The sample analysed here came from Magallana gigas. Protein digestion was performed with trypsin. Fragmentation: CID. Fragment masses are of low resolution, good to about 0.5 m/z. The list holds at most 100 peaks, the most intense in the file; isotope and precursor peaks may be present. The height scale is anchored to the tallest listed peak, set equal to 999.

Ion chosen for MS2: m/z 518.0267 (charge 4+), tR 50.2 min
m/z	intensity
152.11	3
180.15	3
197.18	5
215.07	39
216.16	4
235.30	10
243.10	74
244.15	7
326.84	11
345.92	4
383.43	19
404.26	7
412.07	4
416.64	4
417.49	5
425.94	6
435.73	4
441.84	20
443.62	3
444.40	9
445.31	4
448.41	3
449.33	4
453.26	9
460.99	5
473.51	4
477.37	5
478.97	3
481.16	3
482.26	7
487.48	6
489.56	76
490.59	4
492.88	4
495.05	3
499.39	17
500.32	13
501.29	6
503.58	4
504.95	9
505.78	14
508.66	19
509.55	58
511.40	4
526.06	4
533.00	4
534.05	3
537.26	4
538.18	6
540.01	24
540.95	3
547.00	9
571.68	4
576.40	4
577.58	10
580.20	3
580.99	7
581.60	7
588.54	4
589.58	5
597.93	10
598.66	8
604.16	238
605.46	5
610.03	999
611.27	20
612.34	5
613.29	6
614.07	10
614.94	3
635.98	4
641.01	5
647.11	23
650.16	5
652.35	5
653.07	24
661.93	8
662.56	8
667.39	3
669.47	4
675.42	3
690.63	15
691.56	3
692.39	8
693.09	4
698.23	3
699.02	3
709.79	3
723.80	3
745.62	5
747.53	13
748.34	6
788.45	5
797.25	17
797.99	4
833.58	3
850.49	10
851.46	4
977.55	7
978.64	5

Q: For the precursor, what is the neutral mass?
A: Mass (neutral) 2068.078 Da, computed as (m/z − 1.00728) × 4.

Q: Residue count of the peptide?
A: The peptide has 19 residues.

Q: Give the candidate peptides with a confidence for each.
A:
#1 LEPHVNGPFTPDLAHPISK - confident

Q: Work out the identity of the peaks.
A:
610.03: y(17)³⁺
489.56: y(9)²⁺
243.10: b(2)
215.07: a(2)
540.01: y(10)²⁺
441.84: y(12)³⁺

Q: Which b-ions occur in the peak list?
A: b2.

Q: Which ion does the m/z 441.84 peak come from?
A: m/z 441.84 is identified as y(12)³⁺, representing the last 12 residues (PFTPDLAHPISK), charge 3+.